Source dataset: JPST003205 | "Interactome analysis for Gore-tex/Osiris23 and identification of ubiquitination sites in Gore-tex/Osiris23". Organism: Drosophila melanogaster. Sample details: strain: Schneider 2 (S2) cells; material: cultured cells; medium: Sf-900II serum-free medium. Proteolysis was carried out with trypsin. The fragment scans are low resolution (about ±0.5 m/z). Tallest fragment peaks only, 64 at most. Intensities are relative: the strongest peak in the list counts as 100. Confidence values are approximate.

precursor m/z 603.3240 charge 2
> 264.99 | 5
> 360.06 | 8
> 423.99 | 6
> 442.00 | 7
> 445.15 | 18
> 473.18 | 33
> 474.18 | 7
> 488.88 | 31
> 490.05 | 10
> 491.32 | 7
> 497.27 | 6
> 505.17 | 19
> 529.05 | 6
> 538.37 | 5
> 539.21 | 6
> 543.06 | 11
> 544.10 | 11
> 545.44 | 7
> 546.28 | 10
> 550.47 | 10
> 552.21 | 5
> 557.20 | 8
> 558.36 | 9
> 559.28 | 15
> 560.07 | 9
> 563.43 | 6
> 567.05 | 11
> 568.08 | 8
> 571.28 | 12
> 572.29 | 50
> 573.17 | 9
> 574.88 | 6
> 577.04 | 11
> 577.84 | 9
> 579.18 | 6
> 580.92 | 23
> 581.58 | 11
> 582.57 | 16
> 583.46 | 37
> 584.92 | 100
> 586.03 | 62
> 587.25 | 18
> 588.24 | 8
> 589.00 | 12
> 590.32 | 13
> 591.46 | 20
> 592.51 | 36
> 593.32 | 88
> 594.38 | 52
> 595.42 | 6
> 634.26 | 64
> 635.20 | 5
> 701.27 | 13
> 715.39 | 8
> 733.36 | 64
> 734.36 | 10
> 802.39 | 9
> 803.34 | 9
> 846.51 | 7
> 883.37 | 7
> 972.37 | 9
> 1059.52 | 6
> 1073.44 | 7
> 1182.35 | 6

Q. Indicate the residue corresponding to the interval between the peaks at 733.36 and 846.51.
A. The match is leucine or isoleucine (L/I): gap 113.15, residue mass 113.08.

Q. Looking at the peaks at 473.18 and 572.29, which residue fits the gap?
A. The difference is 99.11, which corresponds to valine (V), residue mass 99.07.

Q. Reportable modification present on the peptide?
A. Yes, cyclisation to pyroglutamate on the N-terminus.

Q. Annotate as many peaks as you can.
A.
ion	m/z
y5+	505.17
y6+ +E	634.26
y7+ +V	733.36
y8+ +I	846.51
y9++ +F	497.27
b3+ +(pyro)-QTF	360.06
b4+ +I	473.18
b5+ +V	572.29
b6+ +E	701.27
b7+ +T	802.39
b9+ +VA	972.37
b10+ +S	1059.52
y7-H2O+	715.39
b8-H2O+	883.37
a4+	445.15
b4+ 13C	474.18
b5+ 13C	573.17
y6+ 13C	635.20
y7+ 13C	734.36

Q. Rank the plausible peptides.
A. (pyro)-QTFIVETVASK
Confidence: confident, 99%